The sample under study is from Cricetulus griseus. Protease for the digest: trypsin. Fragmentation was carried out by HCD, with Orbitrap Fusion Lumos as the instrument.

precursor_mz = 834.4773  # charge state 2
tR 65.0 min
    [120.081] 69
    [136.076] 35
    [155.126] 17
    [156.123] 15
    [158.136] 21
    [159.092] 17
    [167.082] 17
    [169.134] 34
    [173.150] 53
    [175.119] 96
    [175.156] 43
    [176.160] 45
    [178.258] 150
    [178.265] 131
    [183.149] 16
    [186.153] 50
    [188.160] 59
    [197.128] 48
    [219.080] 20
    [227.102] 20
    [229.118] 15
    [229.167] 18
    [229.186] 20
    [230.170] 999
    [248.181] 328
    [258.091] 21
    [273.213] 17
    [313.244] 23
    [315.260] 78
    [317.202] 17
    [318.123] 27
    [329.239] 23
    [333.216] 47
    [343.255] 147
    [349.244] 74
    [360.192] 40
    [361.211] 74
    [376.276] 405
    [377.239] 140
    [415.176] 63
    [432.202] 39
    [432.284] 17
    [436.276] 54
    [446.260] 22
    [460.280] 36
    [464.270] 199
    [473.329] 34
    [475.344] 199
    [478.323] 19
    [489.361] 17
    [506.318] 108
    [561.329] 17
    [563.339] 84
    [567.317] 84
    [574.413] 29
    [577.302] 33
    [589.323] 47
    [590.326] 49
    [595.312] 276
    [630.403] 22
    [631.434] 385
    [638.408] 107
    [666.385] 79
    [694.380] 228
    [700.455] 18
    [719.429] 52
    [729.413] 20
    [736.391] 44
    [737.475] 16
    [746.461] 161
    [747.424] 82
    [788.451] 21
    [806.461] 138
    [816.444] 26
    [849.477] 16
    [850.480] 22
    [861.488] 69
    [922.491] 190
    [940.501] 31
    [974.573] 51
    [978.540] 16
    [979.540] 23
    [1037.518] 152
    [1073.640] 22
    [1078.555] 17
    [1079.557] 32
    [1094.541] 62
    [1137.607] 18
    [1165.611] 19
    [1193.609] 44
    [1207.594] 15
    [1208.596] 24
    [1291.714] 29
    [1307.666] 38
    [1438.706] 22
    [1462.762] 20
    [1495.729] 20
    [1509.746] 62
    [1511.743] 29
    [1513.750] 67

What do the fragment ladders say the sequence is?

Precursor m/z = 834.4773, charge = 2+, neutral mass = 1666.940 Da.

y series, reading in from the C-terminus, initial value water plus a proton (19.018):
y1 376.276: +357.258 = K(+229.16)
y2 475.344: +99.068 = V
y3 574.413: +99.069 = V
y4 631.434: +57.021 = G
y5 746.461: +115.027 = perhaps D
y6 861.488: +115.027 = D
y7 974.573: +113.085 = L/I
y8 1073.640: +99.067 = V
y10 1291.714: +218.074 = possibly A + M(+15.99), or M + S (order not shown)
What is left from the last y ion to MH+: 376.23 = F with the terminal +229.16

b-ion series, N-terminus onward, starting at 1.007 (a proton):
b1 377.239: +376.232 = F with the terminal +229.16
b2 464.270: +87.031 = S
b3 595.312: +131.042 = M
b4 694.380: +99.068 = V
b6 922.491: +228.111 = possibly D + L/I, or E + V, or M + P (order not shown)
b7 1037.518: +115.027 = perhaps D
b8 1094.541: +57.023 = G
b9 1193.609: +99.068 = V
Beyond the last b ion, up to the whole peptide (MH+, less water): 456.33 = possibly K(+229.16) + V (order not shown)

From these steps alone: [TMT6plex]-FSMVLD<115.027>GVVK[TMT6plex]. L stands for leucine or isoleucine, which have the same mass.

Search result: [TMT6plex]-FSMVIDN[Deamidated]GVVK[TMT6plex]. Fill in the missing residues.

115.027 Da is N[Deamidated], whose residues add up to 115.027.
Its calculated mass is 1666.937 Da, and the precursor gives 1666.940.

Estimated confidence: 0.99
Fragment ions: 376.276 = y1; 475.344 = y2; 574.413 = y3; 631.434 = y4; 746.461 = y5; 861.488 = y6; 974.573 = y7; 1073.640 = y8; 1291.714 = y10; 377.239 = b1; 464.270 = b2; 595.312 = b3; 694.380 = b4; 922.491 = b6; 1037.518 = b7; 1094.541 = b8; 1193.609 = b9; 446.260 = b2-H2O; 577.302 = b3-H2O; 349.244 = a1; 436.276 = a2; 567.317 = a3; 666.385 = a4; 1165.611 = a9; 219.080 = int(SM); 229.118 = int(ID); 120.081 = immonium F; 230.170 = cleaved tag